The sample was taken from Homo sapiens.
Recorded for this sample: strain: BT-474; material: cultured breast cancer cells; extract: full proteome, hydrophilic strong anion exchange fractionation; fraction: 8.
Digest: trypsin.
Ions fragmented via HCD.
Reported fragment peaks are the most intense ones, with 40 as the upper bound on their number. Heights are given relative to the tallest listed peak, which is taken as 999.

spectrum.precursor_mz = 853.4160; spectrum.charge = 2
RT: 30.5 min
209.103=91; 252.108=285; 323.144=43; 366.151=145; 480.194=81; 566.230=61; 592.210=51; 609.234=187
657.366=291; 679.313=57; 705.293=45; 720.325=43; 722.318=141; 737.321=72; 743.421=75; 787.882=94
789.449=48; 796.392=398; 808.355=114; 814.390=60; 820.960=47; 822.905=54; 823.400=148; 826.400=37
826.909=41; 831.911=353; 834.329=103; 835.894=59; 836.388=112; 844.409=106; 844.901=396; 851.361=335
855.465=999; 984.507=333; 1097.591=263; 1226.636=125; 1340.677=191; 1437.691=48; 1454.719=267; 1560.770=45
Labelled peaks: 657.37 is y6, 855.47 is y8, 984.51 is y9, 1097.59 is y10, 1226.64 is y11, 1340.68 is y12, 1454.72 is y13, 796.39 is y14²⁺, 252.11 is b2, 366.15 is b3, 480.19 is b4, 609.23 is b5, 722.32 is b6, 851.36 is b7, 1437.69 is y13-NH3, 787.88 is y14-NH3²⁺, 592.21 is b5-NH3, 705.29 is b6-NH3, 834.33 is b7-NH3, 844.41 is p-H2O²⁺, 844.90 is p-NH3²⁺
Top hit: [+43.0058]-AHNNELEPTPGNTLR
Probability correct: 0.99
Molecular formula: C70H112N24O26; Calculated mass: 1704.8180 Da; Precursor error: -0.3 ppm; Intensity explained: 76%; Bonds covered: 8 of 14; Taxon: Homo sapiens; Order not shown by the fragments: P8-T9, P10-R15